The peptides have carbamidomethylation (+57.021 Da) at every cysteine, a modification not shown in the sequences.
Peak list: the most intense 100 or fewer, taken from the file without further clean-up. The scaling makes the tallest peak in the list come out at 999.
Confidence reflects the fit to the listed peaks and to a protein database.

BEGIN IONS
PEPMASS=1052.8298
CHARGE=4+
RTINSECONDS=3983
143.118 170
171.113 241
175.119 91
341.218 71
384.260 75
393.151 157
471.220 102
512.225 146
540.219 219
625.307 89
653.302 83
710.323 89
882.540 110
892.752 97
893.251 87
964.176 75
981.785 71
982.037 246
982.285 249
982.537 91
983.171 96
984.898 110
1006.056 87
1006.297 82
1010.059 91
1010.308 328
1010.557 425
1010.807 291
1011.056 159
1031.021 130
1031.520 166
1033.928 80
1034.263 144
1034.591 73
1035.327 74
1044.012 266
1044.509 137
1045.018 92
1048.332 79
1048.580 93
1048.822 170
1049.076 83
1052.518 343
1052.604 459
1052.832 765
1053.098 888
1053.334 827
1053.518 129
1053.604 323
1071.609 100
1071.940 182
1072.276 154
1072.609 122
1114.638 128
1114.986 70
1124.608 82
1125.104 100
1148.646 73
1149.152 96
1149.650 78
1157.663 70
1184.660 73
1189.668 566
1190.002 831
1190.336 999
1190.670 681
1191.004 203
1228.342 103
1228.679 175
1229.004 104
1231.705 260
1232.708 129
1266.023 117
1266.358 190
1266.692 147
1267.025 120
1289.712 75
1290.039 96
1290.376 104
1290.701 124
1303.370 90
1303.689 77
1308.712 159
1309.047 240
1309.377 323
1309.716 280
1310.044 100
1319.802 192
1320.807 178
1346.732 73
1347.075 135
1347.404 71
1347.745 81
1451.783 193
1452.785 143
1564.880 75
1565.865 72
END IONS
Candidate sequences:
1. AVLGANDPEKN(deam)FLTTAIRPHGIFGPRDPQLVPILIEAAR: 30%
2. AVLGAN(deam)DPEKNFLTTAIRPHGIFGPRDPQLVPILIEAAR: 30%
These differ only in where the modification sits.
Peak labels (best match): 143.118: a2+ | 171.113: b2+ | 175.119: y1+ | 341.218: b4+ | 882.540: y8+ | 982.037: y36++++ | 982.285: y36++++ M+1 | 982.537: y36++++ M+2 | 1010.308: y37++++ | 1010.557: y37++++ M+1 | 1010.807: y37++++ M+2 | 1011.056: y37++++ M+3 | 1048.332: precursor-H2O++++ | 1048.580: precursor-NH3++++ | 1048.822: precursor-NH3++++ M+1 | 1049.076: precursor-NH3++++ M+2 | 1052.832: precursor++++ | 1114.638: y30+++ | 1148.646: y21++ | 1149.152: y21++ M+1 | 1149.650: y21++ M+2 | 1228.342: y33+++ | 1228.679: y33+++ M+1 | 1229.004: y33+++ M+2 | 1319.802: y12+ | 1320.807: y12+ M+1 | 1346.732: y37+++ | 1347.075: y37+++ M+1 | 1347.404: y37+++ M+2 | 1347.745: y37+++ M+3

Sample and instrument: The sample was taken from Homo sapiens. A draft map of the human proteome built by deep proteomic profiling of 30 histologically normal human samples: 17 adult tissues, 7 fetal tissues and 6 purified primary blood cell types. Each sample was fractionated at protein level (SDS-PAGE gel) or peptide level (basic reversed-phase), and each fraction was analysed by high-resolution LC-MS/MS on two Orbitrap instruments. Sample details: clinical group: histologically normal; time: fetal; material: ovary; extract: basic reversed-phase peptide fractionation; method: basic reversed-phase fractionation, LTQ Orbitrap Elite; fraction: 02. Proteins were digested with trypsin. Fragmentation mode: HCD.